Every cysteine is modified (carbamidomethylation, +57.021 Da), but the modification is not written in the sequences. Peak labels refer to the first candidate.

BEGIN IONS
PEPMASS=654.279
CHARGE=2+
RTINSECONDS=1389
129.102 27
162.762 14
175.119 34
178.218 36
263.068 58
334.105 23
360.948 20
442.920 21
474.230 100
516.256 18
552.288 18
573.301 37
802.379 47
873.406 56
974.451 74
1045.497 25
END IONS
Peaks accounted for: 175.119 y1 | 263.068 b2 | 334.105 b3 | 474.230 y4 | 573.301 y5 | 802.379 y7 | 873.406 y8 | 974.451 y9 | 1045.497 y10
Peptide matches:
  M[+15.9949]DATANDVPSDR | 99%
Modified residues: oxidation on M1 | Calculated monoisotopic mass: 1306.5459 Da | Bonds covered: 7 of 11 | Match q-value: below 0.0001 | Protein's organism: Homo sapiens | Measured neutral mass: 1306.543 Da | Residues the ladder does not order: M1-D2, N6-D7, P9-D11

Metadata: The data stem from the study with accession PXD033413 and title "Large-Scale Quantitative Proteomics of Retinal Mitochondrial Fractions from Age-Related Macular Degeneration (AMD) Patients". The sample was taken from Homo sapiens. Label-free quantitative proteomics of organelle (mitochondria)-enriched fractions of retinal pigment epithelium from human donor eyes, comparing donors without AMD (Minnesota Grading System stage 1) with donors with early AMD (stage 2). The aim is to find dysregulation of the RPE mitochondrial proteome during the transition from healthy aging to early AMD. Recorded for this sample: material: retinal pigment epithelium, organelle-enriched fraction; clinical group: no AMD (Minnesota Grading System stage 1). Proteins were digested with trypsin. The mass spectrometer was Orbitrap Fusion Lumos.